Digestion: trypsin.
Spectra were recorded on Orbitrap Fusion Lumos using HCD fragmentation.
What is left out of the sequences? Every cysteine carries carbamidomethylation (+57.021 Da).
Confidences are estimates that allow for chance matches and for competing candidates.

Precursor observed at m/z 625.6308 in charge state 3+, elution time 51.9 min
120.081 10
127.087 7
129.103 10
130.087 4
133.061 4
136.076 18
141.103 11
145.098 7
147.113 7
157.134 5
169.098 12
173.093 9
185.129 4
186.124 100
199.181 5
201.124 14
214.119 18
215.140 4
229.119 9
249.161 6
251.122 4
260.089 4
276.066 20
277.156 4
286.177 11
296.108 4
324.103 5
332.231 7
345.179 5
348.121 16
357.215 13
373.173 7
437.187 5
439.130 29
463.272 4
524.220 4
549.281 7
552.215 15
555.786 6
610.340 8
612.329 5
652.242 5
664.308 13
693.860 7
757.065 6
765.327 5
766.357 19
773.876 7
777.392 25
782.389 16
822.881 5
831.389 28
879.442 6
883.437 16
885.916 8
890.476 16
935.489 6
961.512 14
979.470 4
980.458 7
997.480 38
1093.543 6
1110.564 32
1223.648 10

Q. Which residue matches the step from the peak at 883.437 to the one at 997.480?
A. That is a gap of 114.043, so it matches asparagine (N) (residue mass 114.043).

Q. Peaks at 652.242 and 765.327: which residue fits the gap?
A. A residue mass of 113.084, that of leucine or isoleucine (L/I), matches the observed gap of 113.085.

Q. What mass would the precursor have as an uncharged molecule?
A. (m/z − 1.00728) × 3 = 1873.871 Da.

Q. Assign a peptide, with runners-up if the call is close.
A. NVDCYIINTGDFMGKK
ID confidence: 0.99

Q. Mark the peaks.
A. [(120.081, "imm(F)"), (129.103, "y1-H2O"), (130.087, "y1-NH3"), (136.076, "imm(Y)"), (147.113, "y1"), (186.124, "a2"), (214.119, "b2"), (249.161, "internal YI-CO"), (276.066, "internal DC"), (277.156, "internal YI"), (296.108, "internal CY-CO"), (324.103, "internal CY"), (332.231, "y3"), (437.187, "internal CYI"), (439.130, "internal DCY"), (463.272, "y4"), (552.215, "internal DCYI"), (555.786, "y10++"), (610.340, "y5"), (612.329, "y11++"), (652.242, "b5"), (693.860, "y12++"), (765.327, "b6"), (773.876, "y13++"), (782.389, "y7"), (822.881, "y14-NH3++"), (831.389, "y14++"), (883.437, "y8"), (979.470, "y9-H2O"), (980.458, "y9-NH3"), (997.480, "y9"), (1093.543, "y10-NH3"), (1110.564, "y10"), (1223.648, "y11")]
Likely interfering peptide: SDGIIPMSEFR (2+, m/z 626.31): b3 260.089, b4 373.173, y6 766.357, y7 879.442